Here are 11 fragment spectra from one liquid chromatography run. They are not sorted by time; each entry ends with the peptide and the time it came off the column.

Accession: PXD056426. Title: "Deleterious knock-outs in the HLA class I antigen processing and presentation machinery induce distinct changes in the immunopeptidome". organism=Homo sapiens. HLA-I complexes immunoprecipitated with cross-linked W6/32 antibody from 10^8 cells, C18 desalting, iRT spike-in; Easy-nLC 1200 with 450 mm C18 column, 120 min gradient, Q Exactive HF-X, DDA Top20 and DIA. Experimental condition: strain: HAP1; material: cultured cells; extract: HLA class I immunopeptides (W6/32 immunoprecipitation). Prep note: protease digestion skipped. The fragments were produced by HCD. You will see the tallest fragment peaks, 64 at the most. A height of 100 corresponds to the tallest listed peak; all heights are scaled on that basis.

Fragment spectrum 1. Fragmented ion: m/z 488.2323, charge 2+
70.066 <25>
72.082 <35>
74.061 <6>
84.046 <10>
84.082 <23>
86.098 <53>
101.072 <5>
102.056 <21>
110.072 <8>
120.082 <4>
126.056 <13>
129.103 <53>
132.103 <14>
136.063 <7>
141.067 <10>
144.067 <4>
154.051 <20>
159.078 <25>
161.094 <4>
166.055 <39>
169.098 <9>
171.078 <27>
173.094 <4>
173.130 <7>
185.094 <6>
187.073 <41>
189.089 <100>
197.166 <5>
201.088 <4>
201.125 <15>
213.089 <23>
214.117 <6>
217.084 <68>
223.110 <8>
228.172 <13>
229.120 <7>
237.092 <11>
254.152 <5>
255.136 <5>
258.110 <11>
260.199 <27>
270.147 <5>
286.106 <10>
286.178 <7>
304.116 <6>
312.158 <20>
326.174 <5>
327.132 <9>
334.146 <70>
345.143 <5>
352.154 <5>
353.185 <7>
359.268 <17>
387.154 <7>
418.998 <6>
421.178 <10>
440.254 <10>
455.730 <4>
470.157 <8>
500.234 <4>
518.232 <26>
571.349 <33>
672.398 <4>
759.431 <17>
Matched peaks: 166.055 -> y1, 237.092 -> y2, 334.146 -> y3, 421.178 -> y4, 518.232 -> y5, 187.073 -> b2, 258.110 -> b3, 345.143 -> b4, 173.094 -> y2-CH4SO, 270.147 -> y3-CH4SO, 327.132 -> b4-H2O, 159.078 -> a2, 353.185 -> int PSPA, 70.066 -> immonium P, 84.046 -> immonium E-H2O, 86.098 -> immonium L/I, 102.056 -> immonium E
Possible peptides:
* GEASLPSPAM(ox)	very high
Further peaks fit a co-eluting peptide: SESTPDVKL (2+), giving 132.103 -> y1, 217.084 -> b2, 260.199 -> y2, 304.116 -> b3, 359.268 -> y3, 571.349 -> y5, 672.398 -> y6, 759.431 -> y7
Eluted at 54.2 min

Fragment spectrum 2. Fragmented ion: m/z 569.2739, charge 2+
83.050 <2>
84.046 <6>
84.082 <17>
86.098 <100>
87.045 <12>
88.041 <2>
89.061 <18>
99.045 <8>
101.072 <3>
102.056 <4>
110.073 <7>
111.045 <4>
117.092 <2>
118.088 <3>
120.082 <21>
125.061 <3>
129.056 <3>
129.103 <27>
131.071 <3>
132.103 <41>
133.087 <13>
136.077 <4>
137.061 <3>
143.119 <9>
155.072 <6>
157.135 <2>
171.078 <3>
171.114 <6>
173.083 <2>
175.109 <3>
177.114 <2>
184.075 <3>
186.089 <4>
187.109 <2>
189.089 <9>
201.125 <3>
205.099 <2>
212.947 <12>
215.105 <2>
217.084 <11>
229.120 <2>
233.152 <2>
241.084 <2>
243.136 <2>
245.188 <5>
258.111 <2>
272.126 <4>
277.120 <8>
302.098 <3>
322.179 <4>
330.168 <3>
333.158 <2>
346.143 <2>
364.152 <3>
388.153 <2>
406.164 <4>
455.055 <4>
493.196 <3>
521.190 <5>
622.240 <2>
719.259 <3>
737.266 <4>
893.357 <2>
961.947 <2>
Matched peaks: 132.103 -> y1, 245.188 -> y2, 217.084 -> b2, 364.152 -> b3, 493.196 -> b4, 622.240 -> b5, 737.266 -> b6, 893.357 -> b8, 346.143 -> b3-H2O, 719.259 -> b6-H2O, 189.089 -> a2, 143.119 -> int GL-CO, 171.114 -> int GL, 187.109 -> int DV-CO, 215.105 -> int DV, 272.126 -> int DVG, 277.120 -> int EF, 388.153 -> int EFE-H2O, 406.164 -> int EFE, 521.190 -> int FEED, 84.046 -> immonium E-H2O, 86.098 -> immonium L/I, 88.041 -> immonium D, 102.056 -> immonium E, 120.082 -> immonium F
Possible peptides:
* SEFEEDVGLL	very high
Eluted at 99.7 min

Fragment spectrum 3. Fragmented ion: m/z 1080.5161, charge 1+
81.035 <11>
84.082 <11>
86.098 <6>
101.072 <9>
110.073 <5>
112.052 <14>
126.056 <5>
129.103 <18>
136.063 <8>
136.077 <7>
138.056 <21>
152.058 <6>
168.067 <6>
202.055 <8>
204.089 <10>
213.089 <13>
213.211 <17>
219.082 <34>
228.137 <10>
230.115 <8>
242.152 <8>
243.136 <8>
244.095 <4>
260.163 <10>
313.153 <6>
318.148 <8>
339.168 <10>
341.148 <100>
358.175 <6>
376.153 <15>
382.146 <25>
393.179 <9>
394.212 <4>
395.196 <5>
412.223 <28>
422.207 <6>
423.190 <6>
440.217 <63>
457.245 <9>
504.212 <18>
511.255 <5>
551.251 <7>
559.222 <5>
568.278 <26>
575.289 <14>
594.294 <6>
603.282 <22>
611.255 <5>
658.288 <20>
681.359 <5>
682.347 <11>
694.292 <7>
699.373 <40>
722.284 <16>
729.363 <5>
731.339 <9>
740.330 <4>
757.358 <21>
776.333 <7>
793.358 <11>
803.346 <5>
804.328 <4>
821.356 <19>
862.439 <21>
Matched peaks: 260.163 -> y2, 699.373 -> y6, 862.439 -> y7, 219.082 -> b2, 382.146 -> b3, 722.284 -> b6, 821.356 -> b7, 242.152 -> y2-H2O, 681.359 -> y6-H2O, 682.347 -> y6-NH3, 318.148 -> b3-CH4SO, 658.288 -> b6-CH4SO, 757.358 -> b7-CH4SO, 803.346 -> b7-H2O, 804.328 -> b7-NH3, 694.292 -> a6, 793.358 -> a7, 341.148 -> int PDQ, 376.153 -> int YPD, 440.217 -> int PDQV, 504.212 -> int YPDQ, 568.278 -> int PDQVQ, 86.098 -> immonium L/I, 101.072 -> immonium Q, 136.077 -> immonium Y
Possible peptides:
* AM(ox)YPDQVQL	very high
Eluted at 74.2 min

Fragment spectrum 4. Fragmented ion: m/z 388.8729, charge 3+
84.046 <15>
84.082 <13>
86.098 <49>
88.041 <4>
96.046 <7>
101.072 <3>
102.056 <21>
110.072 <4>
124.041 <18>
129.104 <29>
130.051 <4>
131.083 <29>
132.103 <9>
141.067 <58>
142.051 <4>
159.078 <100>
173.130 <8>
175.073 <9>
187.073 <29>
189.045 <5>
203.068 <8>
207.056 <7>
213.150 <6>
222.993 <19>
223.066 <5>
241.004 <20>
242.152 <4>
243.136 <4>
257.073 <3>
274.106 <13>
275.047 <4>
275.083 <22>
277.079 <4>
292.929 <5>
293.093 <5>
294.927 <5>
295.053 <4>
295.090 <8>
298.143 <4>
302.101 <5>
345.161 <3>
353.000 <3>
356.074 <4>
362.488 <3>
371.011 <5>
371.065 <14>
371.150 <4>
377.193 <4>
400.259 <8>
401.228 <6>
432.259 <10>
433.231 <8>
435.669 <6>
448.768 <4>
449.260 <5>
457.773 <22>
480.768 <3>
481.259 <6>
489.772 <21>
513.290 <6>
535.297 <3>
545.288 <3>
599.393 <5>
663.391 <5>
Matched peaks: 132.103 -> y1, 535.297 -> y4, 663.391 -> y5, 432.259 -> y7(2+), 489.772 -> y8(2+), 187.073 -> b2, 302.101 -> b3, 242.152 -> y2-H2O, 243.136 -> y2-NH3, 599.393 -> y5-CH4SO, 400.259 -> y7-CH4SO(2+), 457.773 -> y8-CH4SO(2+), 480.768 -> y8-H2O(2+), 481.259 -> y8-NH3(2+), 545.288 -> y9-H2O(2+), 159.078 -> a2, 274.106 -> a3, 84.046 -> immonium E-H2O, 84.082 -> immonium K-NH3, 86.098 -> immonium L/I, 88.041 -> immonium D, 101.072 -> immonium Q, 102.056 -> immonium E
Possible peptides:
* GEDSLKKM(ox)QL	very high
Eluted at 32.9 min

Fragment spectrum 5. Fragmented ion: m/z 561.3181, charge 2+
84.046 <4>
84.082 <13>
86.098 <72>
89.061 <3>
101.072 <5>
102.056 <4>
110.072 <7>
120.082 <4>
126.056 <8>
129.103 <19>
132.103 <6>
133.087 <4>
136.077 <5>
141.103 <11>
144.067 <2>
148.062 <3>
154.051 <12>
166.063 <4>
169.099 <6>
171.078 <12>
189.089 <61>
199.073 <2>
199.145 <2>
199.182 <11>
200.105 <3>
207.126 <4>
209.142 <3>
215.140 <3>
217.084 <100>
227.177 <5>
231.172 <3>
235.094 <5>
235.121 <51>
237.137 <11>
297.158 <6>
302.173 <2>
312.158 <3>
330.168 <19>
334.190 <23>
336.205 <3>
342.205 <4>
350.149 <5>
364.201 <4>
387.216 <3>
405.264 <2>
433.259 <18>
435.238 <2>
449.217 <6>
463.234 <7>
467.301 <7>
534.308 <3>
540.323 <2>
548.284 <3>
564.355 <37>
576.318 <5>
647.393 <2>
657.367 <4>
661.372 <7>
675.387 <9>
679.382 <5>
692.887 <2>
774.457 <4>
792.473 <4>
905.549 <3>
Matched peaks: 132.103 -> y1, 231.172 -> y2, 467.301 -> y4, 564.355 -> y5, 679.382 -> y6, 792.473 -> y7, 905.549 -> y8, 217.084 -> b2, 330.168 -> b3, 661.372 -> y6-H2O, 774.457 -> y7-H2O, 199.073 -> b2-H2O, 312.158 -> b3-H2O, 189.089 -> a2, 302.173 -> a3, 199.145 -> int VV, 199.182 -> int IL-CO, 207.126 -> int PH-CO, 209.142 -> int HV-CO, 227.177 -> int IL, 235.121 -> int PH, 237.137 -> int HV, 334.190 -> int PHV, 336.205 -> int HVV, 342.205 -> int ILD, 350.149 -> int DPH, 433.259 -> int PHVV, 449.217 -> int DPHV, 463.234 -> int LDPH, 84.046 -> immonium E-H2O, 86.098 -> immonium L/I, 102.056 -> immonium E, 110.072 -> immonium H
Possible peptides:
* SEILDPHVVL	very high
Eluted at 92.1 min

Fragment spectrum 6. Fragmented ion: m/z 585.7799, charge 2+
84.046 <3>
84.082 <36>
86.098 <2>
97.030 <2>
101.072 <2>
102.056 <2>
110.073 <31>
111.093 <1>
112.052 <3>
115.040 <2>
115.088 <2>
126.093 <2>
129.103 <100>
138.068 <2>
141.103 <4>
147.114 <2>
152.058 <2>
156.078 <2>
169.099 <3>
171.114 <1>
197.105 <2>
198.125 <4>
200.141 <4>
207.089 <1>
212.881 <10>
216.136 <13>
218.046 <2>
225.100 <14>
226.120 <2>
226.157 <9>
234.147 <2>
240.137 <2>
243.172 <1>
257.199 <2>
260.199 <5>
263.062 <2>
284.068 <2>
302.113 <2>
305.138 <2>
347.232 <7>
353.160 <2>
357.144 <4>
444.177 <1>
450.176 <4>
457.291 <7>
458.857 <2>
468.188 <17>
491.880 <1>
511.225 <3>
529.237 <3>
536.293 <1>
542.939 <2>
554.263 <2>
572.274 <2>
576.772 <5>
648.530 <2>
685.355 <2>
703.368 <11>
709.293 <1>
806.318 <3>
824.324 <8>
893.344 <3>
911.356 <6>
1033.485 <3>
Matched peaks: 260.199 -> y2, 347.232 -> y3, 703.368 -> y7, 1033.485 -> y10, 225.100 -> b2, 353.160 -> b3, 468.188 -> b4, 709.293 -> b7, 824.324 -> b8, 911.356 -> b9, 243.172 -> y2-NH3, 685.355 -> y7-H2O, 207.089 -> b2-H2O, 450.176 -> b4-H2O, 806.318 -> b8-H2O, 893.344 -> b9-H2O, 511.225 -> b10-H2O(2+), 197.105 -> a2, 576.772 -> parent-H2O(2+), 357.144 -> int DPSG, 444.177 -> int PSGDS, 572.274 -> int PSGDSK, 84.046 -> immonium Q-NH3, 84.082 -> immonium K-NH3, 86.098 -> immonium L/I, 101.072 -> immonium Q, 110.073 -> immonium H
Possible peptides:
* HSQDPSGDSKL	very high
Eluted at 22.3 min

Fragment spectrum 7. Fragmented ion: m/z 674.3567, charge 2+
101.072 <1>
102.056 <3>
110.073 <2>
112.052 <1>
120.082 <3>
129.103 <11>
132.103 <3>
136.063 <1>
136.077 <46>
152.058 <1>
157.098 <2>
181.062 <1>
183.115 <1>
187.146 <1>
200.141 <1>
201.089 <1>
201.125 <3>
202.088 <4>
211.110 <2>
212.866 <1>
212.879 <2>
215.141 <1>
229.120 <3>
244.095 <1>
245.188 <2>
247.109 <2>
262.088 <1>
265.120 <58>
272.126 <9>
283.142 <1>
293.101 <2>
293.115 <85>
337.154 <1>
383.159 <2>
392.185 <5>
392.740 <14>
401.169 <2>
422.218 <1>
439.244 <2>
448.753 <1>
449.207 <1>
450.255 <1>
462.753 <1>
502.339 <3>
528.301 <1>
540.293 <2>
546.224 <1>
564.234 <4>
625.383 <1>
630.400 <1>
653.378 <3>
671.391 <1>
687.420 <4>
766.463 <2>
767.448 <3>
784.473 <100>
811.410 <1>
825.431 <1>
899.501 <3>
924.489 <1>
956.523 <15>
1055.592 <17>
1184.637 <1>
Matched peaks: 132.103 -> y1, 245.188 -> y2, 502.339 -> y4, 630.400 -> y5, 687.420 -> y6, 784.473 -> y7, 392.740 -> y7(2+), 899.501 -> y8, 450.255 -> y8(2+), 956.523 -> y9, 1055.592 -> y10, 528.301 -> y10(2+), 1184.637 -> y11, 293.115 -> b2, 392.185 -> b3, 449.207 -> b4, 564.234 -> b5, 766.463 -> y7-H2O, 767.448 -> y7-NH3, 546.224 -> b5-H2O, 265.120 -> a2, 129.103 -> int VG-CO, 157.098 -> int VG, 187.146 -> int TL-CO, 201.125 -> int EV-CO, 211.110 -> int EV-H2O, 215.141 -> int TL, 229.120 -> int EV, 272.126 -> int VGD, 283.142 -> int PGQ, 401.169 -> int EVGD, 439.244 -> int PGQR, 540.293 -> int PGQRT, 653.378 -> int PGQRTL, 101.072 -> immonium Q, 102.056 -> immonium E, 136.077 -> immonium Y
Possible peptides:
* YEVGDPGQRTLL	very high
Eluted at 70.5 min

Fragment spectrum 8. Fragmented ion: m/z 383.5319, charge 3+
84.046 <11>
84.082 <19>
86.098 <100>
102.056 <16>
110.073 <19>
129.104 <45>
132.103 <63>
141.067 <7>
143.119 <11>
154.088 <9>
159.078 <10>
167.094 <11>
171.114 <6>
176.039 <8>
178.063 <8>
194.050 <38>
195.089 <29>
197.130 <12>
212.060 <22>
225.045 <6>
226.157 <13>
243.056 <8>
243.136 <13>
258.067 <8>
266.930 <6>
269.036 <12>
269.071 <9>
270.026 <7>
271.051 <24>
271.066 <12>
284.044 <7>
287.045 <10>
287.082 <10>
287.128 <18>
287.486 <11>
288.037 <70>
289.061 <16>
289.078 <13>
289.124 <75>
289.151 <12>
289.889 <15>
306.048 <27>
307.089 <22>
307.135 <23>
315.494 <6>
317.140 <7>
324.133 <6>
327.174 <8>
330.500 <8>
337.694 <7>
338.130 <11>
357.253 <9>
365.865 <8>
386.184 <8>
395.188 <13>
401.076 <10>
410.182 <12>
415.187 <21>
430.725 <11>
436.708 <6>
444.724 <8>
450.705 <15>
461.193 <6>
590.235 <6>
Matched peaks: 132.103 -> y1, 324.133 -> b3, 461.193 -> b4, 590.235 -> b5, 395.188 -> b7(2+), 444.724 -> b8(2+), 243.136 -> y2-H2O, 386.184 -> b7-H2O(2+), 159.078 -> a2, 84.046 -> immonium E-H2O, 84.082 -> immonium K-NH3, 86.098 -> immonium L/I, 102.056 -> immonium E, 110.073 -> immonium H
Possible peptides:
* GEHHEKAVEL	very high
Eluted at 26.2 min

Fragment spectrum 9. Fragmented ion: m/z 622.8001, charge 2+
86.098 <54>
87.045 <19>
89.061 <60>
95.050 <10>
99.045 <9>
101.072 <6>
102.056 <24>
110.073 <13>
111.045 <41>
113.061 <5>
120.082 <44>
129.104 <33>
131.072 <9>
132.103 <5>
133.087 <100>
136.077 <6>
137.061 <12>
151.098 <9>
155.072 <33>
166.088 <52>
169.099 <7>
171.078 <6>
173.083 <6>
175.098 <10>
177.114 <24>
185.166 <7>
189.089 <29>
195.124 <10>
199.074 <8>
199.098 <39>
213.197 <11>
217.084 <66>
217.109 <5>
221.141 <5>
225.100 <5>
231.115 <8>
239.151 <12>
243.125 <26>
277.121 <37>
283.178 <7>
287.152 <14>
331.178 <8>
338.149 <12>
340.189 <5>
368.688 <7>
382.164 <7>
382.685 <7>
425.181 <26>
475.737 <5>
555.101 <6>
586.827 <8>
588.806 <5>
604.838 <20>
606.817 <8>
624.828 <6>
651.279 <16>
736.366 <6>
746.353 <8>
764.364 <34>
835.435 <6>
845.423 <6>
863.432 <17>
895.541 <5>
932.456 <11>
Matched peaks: 166.088 -> y1, 382.164 -> y3, 338.149 -> b3, 425.181 -> b4, 651.279 -> b6, 764.364 -> b7, 382.685 -> b7(2+), 863.432 -> b8, 475.737 -> b9(2+), 277.121 -> y2-H2O, 746.353 -> b7-H2O, 845.423 -> b8-H2O, 932.456 -> b9-H2O, 736.366 -> a7, 835.435 -> a8, 340.189 -> int PEL, 86.098 -> immonium L/I, 102.056 -> immonium E, 110.073 -> immonium H, 120.082 -> immonium F
Possible peptides:
* AEHSPELVSEF	very high
Eluted at 71.5 min

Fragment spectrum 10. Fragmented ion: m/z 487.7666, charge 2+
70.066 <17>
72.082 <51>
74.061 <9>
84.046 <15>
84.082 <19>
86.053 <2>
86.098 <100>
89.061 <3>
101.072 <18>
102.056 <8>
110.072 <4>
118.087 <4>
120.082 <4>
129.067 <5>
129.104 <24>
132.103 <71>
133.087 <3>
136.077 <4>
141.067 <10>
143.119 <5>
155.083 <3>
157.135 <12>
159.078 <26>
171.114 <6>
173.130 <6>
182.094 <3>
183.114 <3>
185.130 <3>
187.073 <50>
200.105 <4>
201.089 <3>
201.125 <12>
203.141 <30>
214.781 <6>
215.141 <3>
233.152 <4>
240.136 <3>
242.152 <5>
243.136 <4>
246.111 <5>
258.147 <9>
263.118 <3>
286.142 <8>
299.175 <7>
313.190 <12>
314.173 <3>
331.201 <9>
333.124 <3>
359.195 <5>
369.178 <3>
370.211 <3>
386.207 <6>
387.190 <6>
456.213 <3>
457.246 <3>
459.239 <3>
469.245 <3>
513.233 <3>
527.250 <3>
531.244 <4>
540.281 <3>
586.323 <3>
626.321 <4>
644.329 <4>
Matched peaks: 132.103 -> y1, 203.141 -> y2, 331.201 -> y3, 187.073 -> b2, 286.142 -> b3, 387.190 -> b4, 531.244 -> b6, 644.329 -> b7, 185.130 -> y2-H2O, 313.190 -> y3-H2O, 314.173 -> y3-NH3, 369.178 -> b4-H2O, 456.213 -> b5-H2O, 513.233 -> b6-H2O, 626.321 -> b7-H2O, 159.078 -> a2, 258.147 -> a3, 359.195 -> a4, 143.119 -> int GL-CO, 171.114 -> int GL, 173.130 -> int VT-CO, 183.114 -> int VT-H2O, 200.105 -> int QA, 201.125 -> int VT, 242.152 -> int LQ, 246.111 -> int TSG, 299.175 -> int GLQ, 370.211 -> int GLQA, 386.207 -> int SGLQ, 72.082 -> immonium V, 74.061 -> immonium T, 84.046 -> immonium E-H2O, 86.098 -> immonium L/I, 101.072 -> immonium Q, 102.056 -> immonium E
Possible peptides:
* GEVTSGLQAL	very high
Eluted at 77.3 min

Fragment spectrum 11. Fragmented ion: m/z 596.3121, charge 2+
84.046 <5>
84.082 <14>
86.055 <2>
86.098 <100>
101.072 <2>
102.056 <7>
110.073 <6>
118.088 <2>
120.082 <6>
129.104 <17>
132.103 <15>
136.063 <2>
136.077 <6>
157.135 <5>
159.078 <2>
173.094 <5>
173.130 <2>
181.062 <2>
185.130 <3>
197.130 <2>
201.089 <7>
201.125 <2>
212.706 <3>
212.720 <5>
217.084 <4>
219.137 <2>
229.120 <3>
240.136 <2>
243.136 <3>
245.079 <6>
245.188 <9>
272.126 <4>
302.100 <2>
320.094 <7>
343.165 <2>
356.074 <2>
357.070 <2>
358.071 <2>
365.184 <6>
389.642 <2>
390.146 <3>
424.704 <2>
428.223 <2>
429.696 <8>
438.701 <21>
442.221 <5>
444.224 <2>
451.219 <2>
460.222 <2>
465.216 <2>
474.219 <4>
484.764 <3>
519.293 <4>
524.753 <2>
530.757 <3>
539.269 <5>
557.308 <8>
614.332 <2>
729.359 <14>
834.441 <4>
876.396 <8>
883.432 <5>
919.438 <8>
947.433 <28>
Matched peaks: 132.103 -> y1, 245.188 -> y2, 444.224 -> b4, 557.308 -> b5, 614.332 -> b6, 729.359 -> b7, 365.184 -> b7(2+), 876.396 -> b8, 438.701 -> b8(2+), 947.433 -> b9, 474.219 -> b9(2+), 429.696 -> b8-H2O(2+), 883.432 -> b9-CH4SO, 465.216 -> b9-H2O(2+), 919.438 -> a9, 157.135 -> int AI-CO, 159.078 -> int GT, 185.130 -> int AI, 320.094 -> int GDM(ox), 84.046 -> immonium E-H2O, 86.098 -> immonium L/I, 102.056 -> immonium E
Possible peptides:
* REGTIGDM(ox)AIL	very high
Eluted at 66.9 min